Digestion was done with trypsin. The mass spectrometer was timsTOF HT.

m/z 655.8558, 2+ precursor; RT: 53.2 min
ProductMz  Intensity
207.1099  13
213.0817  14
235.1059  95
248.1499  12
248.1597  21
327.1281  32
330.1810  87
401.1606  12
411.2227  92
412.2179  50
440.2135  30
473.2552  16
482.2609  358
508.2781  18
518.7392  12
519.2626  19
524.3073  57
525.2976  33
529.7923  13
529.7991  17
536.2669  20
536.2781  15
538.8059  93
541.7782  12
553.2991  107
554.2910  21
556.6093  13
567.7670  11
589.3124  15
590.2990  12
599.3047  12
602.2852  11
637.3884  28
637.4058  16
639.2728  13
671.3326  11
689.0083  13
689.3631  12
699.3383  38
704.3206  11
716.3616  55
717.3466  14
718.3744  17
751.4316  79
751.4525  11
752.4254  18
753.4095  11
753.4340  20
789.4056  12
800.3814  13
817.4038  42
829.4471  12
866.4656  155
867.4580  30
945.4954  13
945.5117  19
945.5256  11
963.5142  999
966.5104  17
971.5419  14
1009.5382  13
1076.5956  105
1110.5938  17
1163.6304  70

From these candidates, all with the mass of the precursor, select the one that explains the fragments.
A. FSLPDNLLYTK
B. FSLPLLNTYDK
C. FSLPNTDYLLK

Choice A, FSLPDNLLYTK. Matched b and y ions stand at 12 for A, 7 for B and 8 for C.

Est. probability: 0.99
Identified fragments: [(207.1099, "a2"), (235.1059, "b2"), (248.1597, "y2"), (327.1281, "int. PDN"), (330.1810, "b3-H2O"), (411.2227, "y3"), (440.2135, "int. LPDN"), (473.2552, "y8-H2O²⁺"), (482.2609, "y8²⁺"), (524.3073, "y4"), (529.7991, "y9-H2O²⁺"), (538.8059, "y9²⁺"), (553.2991, "int. PDNLL"), (637.3884, "y5"), (716.3616, "int. PDNLLY"), (751.4316, "y6"), (866.4656, "y7"), (945.5117, "y8-H2O"), (963.5142, "y8"), (1076.5956, "y9"), (1163.6304, "y10")]